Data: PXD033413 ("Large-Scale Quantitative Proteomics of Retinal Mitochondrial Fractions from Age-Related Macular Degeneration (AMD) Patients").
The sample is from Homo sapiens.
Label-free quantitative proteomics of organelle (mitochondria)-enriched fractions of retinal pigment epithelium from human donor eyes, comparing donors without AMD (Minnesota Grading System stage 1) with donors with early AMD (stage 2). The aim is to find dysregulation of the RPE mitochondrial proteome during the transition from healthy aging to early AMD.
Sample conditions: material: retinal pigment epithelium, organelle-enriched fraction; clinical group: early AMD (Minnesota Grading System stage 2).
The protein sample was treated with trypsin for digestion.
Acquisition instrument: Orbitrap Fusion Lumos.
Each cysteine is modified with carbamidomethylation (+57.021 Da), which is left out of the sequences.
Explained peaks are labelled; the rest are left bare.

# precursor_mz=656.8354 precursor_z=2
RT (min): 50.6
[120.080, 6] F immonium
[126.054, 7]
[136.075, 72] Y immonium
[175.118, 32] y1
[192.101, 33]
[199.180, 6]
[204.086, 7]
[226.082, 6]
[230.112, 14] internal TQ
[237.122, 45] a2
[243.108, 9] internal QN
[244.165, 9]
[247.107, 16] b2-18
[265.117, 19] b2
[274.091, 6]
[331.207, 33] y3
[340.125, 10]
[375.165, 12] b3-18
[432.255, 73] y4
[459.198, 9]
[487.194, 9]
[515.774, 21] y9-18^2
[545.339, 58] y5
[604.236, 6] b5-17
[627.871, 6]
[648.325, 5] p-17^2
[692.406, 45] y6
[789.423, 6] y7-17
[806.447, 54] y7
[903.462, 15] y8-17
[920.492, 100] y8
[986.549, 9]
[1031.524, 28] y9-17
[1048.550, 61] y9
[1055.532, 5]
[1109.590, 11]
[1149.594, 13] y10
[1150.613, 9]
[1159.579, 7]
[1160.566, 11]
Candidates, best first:
1. YTQNNFITGVR | 0.99
Modified residues: none
Formula: C58H89N17O18
Monoisotopic mass: 1311.6571 Da
Species: Homo sapiens
Neutral mass: 1311.656 Da